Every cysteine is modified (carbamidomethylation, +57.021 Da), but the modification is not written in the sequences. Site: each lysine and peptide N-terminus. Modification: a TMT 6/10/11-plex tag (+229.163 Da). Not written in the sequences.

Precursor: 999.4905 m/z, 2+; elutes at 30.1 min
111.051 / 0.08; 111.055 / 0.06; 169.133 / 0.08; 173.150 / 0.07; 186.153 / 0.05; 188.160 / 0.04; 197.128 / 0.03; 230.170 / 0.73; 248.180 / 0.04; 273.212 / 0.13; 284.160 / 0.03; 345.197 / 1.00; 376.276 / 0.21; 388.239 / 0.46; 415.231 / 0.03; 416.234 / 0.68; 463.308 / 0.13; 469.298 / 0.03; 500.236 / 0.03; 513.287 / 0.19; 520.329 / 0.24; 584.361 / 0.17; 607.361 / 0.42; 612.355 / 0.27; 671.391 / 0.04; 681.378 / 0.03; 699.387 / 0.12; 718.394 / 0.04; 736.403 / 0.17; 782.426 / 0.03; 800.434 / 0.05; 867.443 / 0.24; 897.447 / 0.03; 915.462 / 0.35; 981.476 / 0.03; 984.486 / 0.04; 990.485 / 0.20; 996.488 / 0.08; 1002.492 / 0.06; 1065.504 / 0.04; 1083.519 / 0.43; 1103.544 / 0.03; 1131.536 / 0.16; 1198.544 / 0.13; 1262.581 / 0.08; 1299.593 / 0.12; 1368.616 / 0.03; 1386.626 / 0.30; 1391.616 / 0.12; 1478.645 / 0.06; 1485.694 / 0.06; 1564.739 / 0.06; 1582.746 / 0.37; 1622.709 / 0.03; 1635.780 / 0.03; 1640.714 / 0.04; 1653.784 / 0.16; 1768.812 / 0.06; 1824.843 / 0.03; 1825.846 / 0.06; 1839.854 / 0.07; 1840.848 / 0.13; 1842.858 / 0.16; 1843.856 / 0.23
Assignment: DAPVSTDSEMESGSK
Confidence: near certain, 99%
Formula: C76[13C]8H138N18[15N]2O33S | Error: -0.0 ppm | Backbone bonds with an ion: 14 of 14 | Protein: Rho GTPase activating protein 25 (Arhgap25, A0A8I6A5M6) | Position in protein: 532-546 | Protein's organism: Rattus norvegicus | Observed mass: 1996.966 Da | Residues whose order the peaks leave open: none
Peak annotations: int. PV-CO (169.133), int. PV (197.128), intact tag (230.170), int. PVS (284.160), b1 (345.197), y1 (376.276), a2 (388.239), b2 (416.234), y2 (463.308), int. PVSTD (500.236), b3 (513.287), y3 (520.329), a4 (584.361), y4 (607.361), b4 (612.355), a5 (671.391), b5-H2O (681.378), b5 (699.387), y5-H2O (718.394), y5 (736.403), b6-H2O (782.426), b6 (800.434), y6 (867.443), b7-H2O (897.447), b7 (915.462), b8-H2O (984.486), p-H2O++ (990.485), y7 (996.488), b8 (1002.492), y8-H2O (1065.504), y8 (1083.519), a9 (1103.544), b9 (1131.536), y9 (1198.544), b10 (1262.581), y10 (1299.593), y11-H2O (1368.616), y11 (1386.626), b11 (1391.616), b12 (1478.645), y12 (1485.694), y13-H2O (1564.739), y13 (1582.746), b14 (1622.709), y14-H2O (1635.780), y14 (1653.784)

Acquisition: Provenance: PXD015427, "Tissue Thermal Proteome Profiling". The sample was prepared from Rattus norvegicus. Protein cleavage by trypsin. Acquired on Q Exactive with HCD.